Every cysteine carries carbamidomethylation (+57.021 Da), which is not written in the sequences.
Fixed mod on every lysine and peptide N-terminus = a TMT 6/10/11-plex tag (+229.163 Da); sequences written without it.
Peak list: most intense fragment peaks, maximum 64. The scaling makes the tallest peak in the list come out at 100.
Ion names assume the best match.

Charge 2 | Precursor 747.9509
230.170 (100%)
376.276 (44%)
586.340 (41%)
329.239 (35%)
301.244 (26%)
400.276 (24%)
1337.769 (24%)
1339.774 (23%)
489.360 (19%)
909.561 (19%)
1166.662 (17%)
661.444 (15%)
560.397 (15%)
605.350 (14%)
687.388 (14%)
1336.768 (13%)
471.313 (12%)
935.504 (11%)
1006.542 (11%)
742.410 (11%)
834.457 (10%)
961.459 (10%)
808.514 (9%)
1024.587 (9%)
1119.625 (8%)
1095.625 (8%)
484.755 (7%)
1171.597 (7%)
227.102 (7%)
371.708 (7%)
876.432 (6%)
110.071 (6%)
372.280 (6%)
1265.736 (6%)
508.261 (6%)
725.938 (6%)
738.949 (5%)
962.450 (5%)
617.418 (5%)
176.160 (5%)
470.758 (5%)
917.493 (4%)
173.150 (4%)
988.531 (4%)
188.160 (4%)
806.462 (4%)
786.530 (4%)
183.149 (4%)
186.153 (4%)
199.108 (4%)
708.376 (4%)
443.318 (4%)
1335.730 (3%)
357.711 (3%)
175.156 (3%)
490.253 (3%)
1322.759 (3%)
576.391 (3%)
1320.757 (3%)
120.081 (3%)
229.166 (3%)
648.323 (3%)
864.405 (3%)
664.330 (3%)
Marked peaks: 120.081 Imm-F | 230.170 intact tag | 301.244 a1 | 329.239 b1 | 372.280 a2 | 376.276 y1 | 400.276 b2 | 443.318 a3 | 471.313 b3 | 489.360 y2 | 560.397 y3 | 586.340 b4 | 661.444 y4 | 687.388 b5 | 738.949 precursor-H2O++ | 806.462 a6 | 808.514 y5 | 834.457 b6 | 909.561 y6 | 917.493 b7-H2O | 935.504 b7 | 988.531 b8-H2O | 1006.542 b8 | 1024.587 y7 | 1095.625 y8 | 1119.625 b9 | 1166.662 y9
Best hit: VAADTFTALK - 0.99
PTMs: only the fixed ones
Chemical formula: C63[13C]8H117N13[15N]2O19
Theoretical neutral mass: 1493.8859 Da
Mass error: +0.9 ppm
Explained intensity: 67%
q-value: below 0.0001
Species: Rattus norvegicus

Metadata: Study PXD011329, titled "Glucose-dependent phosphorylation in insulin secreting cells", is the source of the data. The material is from Rattus norvegicus. Proteolysis: trypsin. Analysis was carried out on LTQ Orbitrap Elite.